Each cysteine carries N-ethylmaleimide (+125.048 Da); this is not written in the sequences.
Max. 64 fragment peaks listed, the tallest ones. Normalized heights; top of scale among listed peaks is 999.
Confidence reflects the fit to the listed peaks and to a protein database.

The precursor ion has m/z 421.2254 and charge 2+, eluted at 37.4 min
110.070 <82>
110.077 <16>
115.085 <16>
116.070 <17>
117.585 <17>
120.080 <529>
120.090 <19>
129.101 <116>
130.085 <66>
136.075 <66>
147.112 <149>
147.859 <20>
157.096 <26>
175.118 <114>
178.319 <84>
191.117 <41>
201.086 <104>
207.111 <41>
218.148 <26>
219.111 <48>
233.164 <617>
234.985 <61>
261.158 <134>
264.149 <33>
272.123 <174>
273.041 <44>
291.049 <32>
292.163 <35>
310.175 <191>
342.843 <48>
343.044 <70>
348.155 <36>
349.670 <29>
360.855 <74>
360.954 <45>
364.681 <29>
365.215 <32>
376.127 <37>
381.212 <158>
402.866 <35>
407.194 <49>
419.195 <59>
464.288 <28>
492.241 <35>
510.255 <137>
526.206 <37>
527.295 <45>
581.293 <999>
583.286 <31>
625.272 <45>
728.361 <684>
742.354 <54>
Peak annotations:
m/z 120.080: imm. F
m/z 129.101: y1-H2O
m/z 130.085: y1-NH3
m/z 136.075: imm. Y
m/z 147.112: y1
m/z 191.117: int FA-CO
m/z 201.086: int AE
m/z 219.111: int FA
m/z 233.164: a2
m/z 261.158: b2
m/z 272.123: int AEA
m/z 292.163: y2-H2O
m/z 310.175: y2
m/z 348.155: int FAE
m/z 364.681: y6 2+
m/z 381.212: y3
m/z 492.241: y4-H2O
m/z 510.255: y4
m/z 581.293: y5
m/z 728.361: y6
Interpretation: LFAEAYK
Probability: 0.50
Competing matches: IFAEAYK (prob. 0.50)
Mass alone cannot separate the I and L versions.
Observed mass: 840.436 Da

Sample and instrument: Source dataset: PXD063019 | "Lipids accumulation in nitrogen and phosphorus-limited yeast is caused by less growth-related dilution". Organisms in this study: Yarrowia lipolytica and Rhodotorula toruloides. Conditions of this sample: strain: IFO0880; material: cells; method: label-free data-dependent acquisition, Orbitrap Fusion Lumos. Proteolytic enzyme: trypsin. Ion dissociation was performed by HCD.